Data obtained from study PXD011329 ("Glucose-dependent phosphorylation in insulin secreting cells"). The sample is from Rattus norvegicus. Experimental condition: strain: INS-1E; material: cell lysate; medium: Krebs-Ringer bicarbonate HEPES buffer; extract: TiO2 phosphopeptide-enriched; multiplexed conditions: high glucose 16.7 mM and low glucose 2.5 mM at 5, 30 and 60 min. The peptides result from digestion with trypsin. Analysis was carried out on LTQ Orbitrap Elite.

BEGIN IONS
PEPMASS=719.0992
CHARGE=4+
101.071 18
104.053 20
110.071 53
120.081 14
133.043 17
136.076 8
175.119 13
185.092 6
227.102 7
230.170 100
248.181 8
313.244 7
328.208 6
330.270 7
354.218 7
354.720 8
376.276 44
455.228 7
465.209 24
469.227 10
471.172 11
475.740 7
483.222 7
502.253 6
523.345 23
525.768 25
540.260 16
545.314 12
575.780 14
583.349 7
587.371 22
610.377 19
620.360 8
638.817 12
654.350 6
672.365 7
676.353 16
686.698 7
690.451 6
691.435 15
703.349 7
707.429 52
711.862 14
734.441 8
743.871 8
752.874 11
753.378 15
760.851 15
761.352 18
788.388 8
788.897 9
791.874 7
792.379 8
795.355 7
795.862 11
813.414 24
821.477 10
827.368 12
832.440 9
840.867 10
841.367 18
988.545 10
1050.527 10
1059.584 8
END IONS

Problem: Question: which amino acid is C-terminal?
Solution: Lysine (K)

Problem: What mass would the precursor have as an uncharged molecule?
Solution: A neutral mass of 2872.368 Da follows from (m/z − 1.00728) × 4.

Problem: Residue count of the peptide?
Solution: Residues: 19.

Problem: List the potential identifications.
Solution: [TMT6plex]-RQS[Phospho]QQLPEEDC[Carbamidomethyl]MQLNPSFK[TMT6plex]
Reliability: high, 99%

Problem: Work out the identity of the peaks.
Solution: whole tag (230.170), y4 (707.429), y1 (376.276), b6++ (525.768), y2 (523.345), imm M (104.053), y3 (610.377), imm Q (101.071), b10++ M+1 (761.352), b11++ M+1 (841.367), imm C(cam) (133.043), b10++ (760.851), imm F (120.081), b10-H3PO4++ (711.862), b8++ (638.817), PEED internal (471.172), b11++ (840.867), b5++ (469.227), y5 (821.477), b6 (1050.527), b11-H3PO4++ M+1 (792.379), y4++ (354.218), b3-H3PO4 (583.349), b11-H3PO4++ (791.874), b9-H3PO4++ (654.350)

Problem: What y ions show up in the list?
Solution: y1, y2, y3, y4 and y5.

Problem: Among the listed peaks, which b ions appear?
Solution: b5, b6, b8, b10 and b11.